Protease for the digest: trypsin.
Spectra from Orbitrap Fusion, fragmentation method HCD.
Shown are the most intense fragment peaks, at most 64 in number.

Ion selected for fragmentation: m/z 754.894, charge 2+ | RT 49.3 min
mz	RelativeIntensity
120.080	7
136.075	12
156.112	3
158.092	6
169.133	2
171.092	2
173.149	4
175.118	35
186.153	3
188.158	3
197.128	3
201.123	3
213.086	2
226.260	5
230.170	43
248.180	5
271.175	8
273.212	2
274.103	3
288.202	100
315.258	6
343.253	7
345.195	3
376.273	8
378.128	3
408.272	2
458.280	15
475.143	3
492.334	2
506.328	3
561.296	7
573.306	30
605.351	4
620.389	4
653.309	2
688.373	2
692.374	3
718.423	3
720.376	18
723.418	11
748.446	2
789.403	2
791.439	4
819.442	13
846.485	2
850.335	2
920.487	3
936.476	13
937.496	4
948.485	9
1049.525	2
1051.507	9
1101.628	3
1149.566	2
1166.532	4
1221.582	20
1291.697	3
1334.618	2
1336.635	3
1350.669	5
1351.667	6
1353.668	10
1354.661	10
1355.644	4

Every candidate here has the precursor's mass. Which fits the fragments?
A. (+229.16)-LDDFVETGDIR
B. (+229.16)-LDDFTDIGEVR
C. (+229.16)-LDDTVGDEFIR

Answer: A

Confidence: very strong
Peak assignments: 288.202 -> y2; 230.170 -> intact tag; 175.118 -> y1; 573.306 -> b3; 1221.582 -> b9; 720.376 -> b4; 458.280 -> b2; 936.476 -> y8; 819.442 -> b5; 948.485 -> b6; 1051.507 -> y9; 271.175 -> y2-NH3; 120.080 -> immonium F; 343.253 -> b1; 561.296 -> y5; 158.092 -> y1-NH3; 315.258 -> a1; 1166.532 -> y10; 378.128 -> internal-DDF; 920.487 -> a6; 274.103 -> internal-TGD; 1049.525 -> b7; 789.403 -> y7